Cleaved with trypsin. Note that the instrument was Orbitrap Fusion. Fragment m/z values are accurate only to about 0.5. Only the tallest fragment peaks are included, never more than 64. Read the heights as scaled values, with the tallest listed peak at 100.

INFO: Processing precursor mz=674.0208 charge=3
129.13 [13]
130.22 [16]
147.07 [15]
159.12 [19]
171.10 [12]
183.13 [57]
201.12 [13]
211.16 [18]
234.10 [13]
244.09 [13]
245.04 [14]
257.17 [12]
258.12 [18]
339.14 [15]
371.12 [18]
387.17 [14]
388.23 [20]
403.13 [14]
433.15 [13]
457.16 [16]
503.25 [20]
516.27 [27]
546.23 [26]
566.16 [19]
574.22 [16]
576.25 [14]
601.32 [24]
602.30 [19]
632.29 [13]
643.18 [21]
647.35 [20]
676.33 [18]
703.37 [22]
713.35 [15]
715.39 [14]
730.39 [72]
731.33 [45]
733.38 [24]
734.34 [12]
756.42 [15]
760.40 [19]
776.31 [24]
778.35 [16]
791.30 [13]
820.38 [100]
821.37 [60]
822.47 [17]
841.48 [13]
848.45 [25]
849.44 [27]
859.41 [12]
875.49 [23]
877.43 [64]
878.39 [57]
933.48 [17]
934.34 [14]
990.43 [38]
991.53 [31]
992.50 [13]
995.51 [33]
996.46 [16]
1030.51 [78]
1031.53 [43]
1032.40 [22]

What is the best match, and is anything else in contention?
1) KEETLEFLPISTEDLQK (confidence 0.99)

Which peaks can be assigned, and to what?
147.07 = y1 | 257.17 = y2-H2O | 258.12 = b2 | 387.17 = b3 | 388.23 = y3 | 503.25 = y4 | 516.27 = y9 2+ | 601.32 = b5 | 632.29 = y5 | 713.35 = b6-NH3 | 730.39 = b6 | 731.33 = b6 isotope | 733.38 = y6 | 734.34 = y6 isotope | 820.38 = y7 | 821.37 = y7 isotope | 849.44 = a7 | 859.41 = b7-H2O | 877.43 = b7 | 933.48 = y8 | 990.43 = b8 | 991.53 = b8 isotope | 1030.51 = y9 | 1031.53 = y9 isotope

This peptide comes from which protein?
Peptidase M50 (Tery_0417, Q119E4), residues 124 to 140.

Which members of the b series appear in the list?
b2, b3, b5, b6, b7 and b8.

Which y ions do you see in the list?
y1, y3, y4, y5, y6, y7, y8 and y9.

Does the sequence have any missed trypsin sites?
Yes; the enzyme missed 1, after K1.